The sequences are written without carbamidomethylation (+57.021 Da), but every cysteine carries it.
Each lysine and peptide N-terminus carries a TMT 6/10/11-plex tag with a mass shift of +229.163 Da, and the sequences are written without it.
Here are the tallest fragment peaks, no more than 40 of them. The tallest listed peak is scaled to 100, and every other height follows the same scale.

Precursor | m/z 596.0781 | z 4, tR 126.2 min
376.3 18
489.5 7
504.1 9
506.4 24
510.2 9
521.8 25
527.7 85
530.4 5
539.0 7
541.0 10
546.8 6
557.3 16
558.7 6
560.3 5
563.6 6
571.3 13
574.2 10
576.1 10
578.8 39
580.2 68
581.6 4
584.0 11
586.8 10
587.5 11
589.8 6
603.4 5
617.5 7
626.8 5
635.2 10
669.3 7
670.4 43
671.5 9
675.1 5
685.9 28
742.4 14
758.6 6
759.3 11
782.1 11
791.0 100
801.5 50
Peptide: VLDIMPLTLHACM(+15.99)HQK
How sure: high
Molecular formula: C99[13C]8H179N25[15N]2O27S3 | Calculated monoisotopic mass: 2380.2835 Da | Precursor mass error: -0.1 ppm | Intensity explained: 61% | Backbone bonds with an ion: 9 of 15 | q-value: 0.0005 | From protein: ATP-dependent RNA helicase DDX24 (DDX24, Q9GZR7) | Species: Homo sapiens | Precursor neutral mass: 2380.283 Da | Order not shown by the fragments: V1-D3, A11-Q15
Identified fragments: 376.3 = y1; 510.2 = y6++; 578.8 = y7++; 635.2 = y8++; 685.9 = y9++; 742.4 = y10++; 791.0 = y11++; 527.7 = y11+++; 571.3 = y12+++; 557.3 = b3; 670.4 = b4; 801.5 = b5; 782.1 = y11-H2O++; 671.5 = b4 isotope

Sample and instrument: The biological material was derived from Homo sapiens. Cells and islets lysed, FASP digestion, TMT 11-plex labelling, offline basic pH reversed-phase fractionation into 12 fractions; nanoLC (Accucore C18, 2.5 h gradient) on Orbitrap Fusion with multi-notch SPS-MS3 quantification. Sample details: run type: fraction series; material: hiPSC-derived pancreatic endocrine cells and adult pancreatic islets (mixed in TMT pool); extract: basic pH reversed-phase peptide fraction. Protein digestion was performed with trypsin. Acquired on Orbitrap Fusion with CID. The fragment scans are low resolution (about ±0.5 m/z).